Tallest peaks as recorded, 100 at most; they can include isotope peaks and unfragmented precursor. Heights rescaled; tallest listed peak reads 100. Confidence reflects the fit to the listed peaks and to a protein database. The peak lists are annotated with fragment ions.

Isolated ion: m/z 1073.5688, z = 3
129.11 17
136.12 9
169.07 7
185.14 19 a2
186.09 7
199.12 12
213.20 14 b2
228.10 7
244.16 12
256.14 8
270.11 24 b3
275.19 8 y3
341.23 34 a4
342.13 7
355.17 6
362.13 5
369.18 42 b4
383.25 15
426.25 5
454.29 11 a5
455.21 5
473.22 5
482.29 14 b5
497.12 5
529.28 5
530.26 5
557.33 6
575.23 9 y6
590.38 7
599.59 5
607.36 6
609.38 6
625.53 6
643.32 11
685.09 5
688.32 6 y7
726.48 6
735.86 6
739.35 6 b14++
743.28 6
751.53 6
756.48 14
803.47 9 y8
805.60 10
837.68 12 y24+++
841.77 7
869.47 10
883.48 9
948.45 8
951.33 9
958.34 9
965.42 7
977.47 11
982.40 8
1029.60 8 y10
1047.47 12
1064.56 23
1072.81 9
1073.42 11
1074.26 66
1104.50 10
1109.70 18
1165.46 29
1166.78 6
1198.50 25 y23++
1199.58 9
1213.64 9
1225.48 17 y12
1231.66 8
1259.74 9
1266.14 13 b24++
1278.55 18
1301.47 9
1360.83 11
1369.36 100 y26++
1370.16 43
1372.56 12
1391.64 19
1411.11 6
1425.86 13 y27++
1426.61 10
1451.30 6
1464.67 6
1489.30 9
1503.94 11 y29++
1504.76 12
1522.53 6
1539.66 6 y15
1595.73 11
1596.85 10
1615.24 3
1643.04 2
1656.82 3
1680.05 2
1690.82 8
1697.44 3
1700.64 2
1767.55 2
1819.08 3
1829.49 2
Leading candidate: LVGVIPEDQSVLRASN[Deamidated]QGEPVILDINADAGK - 0.75; LVGVIPEDQSVLRASNQ[Deamidated]GEPVILDINADAGK - 0.10
These differ only in where the modification sits.
Precursor neutral mass: 3217.685 Da

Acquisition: Proteolytic enzyme: trypsin. The instrument in this experiment was Orbitrap Fusion; ions were fragmented by HCD. Fragment tolerance: 0.5 m/z.